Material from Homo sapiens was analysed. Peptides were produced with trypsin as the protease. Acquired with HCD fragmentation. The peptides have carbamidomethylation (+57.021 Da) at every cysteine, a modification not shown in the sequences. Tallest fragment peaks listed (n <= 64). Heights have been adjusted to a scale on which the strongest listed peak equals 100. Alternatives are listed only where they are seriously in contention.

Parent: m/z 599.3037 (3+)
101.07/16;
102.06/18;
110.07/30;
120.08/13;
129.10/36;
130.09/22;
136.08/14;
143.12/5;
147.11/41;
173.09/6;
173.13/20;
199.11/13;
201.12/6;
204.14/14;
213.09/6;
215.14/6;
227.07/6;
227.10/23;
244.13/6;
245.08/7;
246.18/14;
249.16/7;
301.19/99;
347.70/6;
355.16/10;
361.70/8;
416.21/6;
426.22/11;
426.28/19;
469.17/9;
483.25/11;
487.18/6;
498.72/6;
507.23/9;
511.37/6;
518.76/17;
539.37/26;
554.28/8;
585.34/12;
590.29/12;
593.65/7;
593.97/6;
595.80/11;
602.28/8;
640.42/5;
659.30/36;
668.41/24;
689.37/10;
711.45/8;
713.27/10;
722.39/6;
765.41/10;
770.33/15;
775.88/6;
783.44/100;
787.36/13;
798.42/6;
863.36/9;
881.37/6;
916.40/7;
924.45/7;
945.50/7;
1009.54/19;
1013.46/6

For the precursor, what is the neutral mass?
1794.889 Da, which is the difference m/z − 1.00728 multiplied by 3.

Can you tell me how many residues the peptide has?
17 residues.

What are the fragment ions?
101.07 imm Q
102.06 imm E
129.10 y1-H2O
130.09 y1-NH3
147.11 y1
199.11 int(PE-CO)
204.14 y2
213.09 int(DP)
227.07 int(ED-H2O)
227.10 int(PE)
245.08 int(ED)
301.19 y3
355.16 int(PEQ)
416.21 y4
426.28 b4
498.72 y10-NH3^2+
507.23 y10^2+
511.37 a5
539.37 b5
602.28 y6
640.42 a6
659.30 y7
668.41 b6
770.33 y8-NH3
783.44 b7
787.36 y8
916.40 y9
1009.54 b9
1013.46 y10

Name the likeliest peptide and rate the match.
RGVLLEDPEQGGEDPGK
ID confidence: 0.99

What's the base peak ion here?
mz=783.44; ion=b7; description=the first 7 residues (RGVLLED), charge 1+